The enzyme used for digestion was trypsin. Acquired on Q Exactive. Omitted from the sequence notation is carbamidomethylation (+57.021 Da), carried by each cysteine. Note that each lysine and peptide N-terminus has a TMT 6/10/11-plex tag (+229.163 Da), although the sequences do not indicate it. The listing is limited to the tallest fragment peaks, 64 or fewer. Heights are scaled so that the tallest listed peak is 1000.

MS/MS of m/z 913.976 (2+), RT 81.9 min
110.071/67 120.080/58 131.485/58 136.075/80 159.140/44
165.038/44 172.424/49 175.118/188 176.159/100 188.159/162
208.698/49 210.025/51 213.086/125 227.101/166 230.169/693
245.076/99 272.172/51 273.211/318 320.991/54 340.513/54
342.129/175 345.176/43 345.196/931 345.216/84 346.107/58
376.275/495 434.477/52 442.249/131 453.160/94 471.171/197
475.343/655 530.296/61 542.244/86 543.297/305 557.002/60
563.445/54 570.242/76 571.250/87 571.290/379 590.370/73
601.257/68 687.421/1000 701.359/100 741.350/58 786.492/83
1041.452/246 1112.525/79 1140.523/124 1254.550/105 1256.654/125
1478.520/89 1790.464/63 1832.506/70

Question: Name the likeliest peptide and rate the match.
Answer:
#1 DPEPEDEVPDVK [almost certain, 99%]

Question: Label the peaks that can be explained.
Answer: int(PD) = 213.086; int(PE) = 227.101; intact tag = 230.169; int(ED) = 245.076; int(PED) = 342.129; b1 = 345.196; y1 = 376.275; b2 = 442.249; int(EPED) = 471.171; y2 = 475.343; a3 = 543.297; int(PEDEV) = 570.242; b3 = 571.290; y3 = 590.370; y4 = 687.421; y5 = 786.492; b7 = 1041.452; a8 = 1112.525; b8 = 1140.523; y9 = 1256.654

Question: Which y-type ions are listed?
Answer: y1, y2, y3, y4, y5 and y9.

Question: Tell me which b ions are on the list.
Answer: b1, b2, b3, b7 and b8.